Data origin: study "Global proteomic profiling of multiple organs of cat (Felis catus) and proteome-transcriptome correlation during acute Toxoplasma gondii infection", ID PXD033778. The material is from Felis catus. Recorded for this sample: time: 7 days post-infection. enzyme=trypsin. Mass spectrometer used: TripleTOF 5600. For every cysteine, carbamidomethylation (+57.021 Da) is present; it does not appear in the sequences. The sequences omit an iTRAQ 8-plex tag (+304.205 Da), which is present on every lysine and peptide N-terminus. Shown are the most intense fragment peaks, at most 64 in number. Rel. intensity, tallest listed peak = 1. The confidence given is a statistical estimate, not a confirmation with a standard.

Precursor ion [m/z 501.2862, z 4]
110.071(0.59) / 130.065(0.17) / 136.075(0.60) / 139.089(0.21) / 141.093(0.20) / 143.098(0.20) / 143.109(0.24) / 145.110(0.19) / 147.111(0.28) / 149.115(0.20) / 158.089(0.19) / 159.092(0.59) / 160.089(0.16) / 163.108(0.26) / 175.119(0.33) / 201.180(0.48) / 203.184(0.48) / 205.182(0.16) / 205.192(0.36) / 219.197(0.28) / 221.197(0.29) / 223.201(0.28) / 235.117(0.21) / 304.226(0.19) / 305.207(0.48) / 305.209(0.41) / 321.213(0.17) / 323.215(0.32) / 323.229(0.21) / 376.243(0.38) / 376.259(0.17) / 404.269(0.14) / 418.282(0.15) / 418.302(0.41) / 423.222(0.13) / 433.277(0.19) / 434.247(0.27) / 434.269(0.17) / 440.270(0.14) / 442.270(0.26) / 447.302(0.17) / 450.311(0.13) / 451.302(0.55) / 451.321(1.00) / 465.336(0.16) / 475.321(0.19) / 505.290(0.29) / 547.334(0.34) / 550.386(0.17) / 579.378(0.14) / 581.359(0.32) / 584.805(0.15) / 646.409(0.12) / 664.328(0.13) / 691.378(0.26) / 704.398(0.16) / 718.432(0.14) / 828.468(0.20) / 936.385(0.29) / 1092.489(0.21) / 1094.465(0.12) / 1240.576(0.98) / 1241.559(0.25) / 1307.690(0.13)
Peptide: AEWYRDDVLVK (high)
Mods: only the fixed ones; Chemical formula: C78[13C]14H144N22[15N]2O25; Precursor mass error: +0.6 ppm; Explained intensity: 24%; Bond coverage: 6 of 10; Source protein: Myomesin 2 (MYOM2, A0ABI7VVK2)
Identified fragments:
451.321: y1+
550.386: y2+
376.243: b1+
505.290: b2+
691.378: b3+
1240.576: b7+
136.075: immonium Y
159.092: immonium W